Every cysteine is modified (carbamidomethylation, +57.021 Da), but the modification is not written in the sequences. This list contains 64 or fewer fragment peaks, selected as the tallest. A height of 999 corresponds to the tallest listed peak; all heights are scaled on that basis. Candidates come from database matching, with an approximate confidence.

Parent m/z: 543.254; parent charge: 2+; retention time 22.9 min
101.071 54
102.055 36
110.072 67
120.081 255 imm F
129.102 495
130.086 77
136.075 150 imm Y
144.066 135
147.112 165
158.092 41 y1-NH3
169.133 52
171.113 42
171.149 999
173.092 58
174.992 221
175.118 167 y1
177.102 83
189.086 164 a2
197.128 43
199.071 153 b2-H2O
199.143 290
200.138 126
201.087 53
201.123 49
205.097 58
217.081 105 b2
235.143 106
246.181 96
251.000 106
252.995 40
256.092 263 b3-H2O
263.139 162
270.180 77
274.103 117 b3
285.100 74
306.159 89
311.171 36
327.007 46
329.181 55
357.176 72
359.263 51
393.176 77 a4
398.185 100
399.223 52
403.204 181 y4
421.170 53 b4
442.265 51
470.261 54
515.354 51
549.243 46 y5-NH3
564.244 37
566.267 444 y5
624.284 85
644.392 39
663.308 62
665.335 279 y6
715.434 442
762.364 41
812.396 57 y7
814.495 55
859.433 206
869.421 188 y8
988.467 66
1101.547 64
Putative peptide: DTGFVYGGNR
Est. probability: 99%
Next best: -
Mods: none
Monoisotopic mass: 1084.4938 Da
Share of listed intensity explained: 33%
Bond coverage: 6 of 9
Residues the ladder does not order: D1-T2, G7-N9

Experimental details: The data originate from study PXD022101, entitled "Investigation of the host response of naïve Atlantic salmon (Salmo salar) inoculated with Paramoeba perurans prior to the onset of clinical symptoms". Material from Salmo salar was analysed. The sample: material: blood serum. Proteins were subjected to digestion with trypsin. Instrument: Q Exactive (fragmentation by HCD).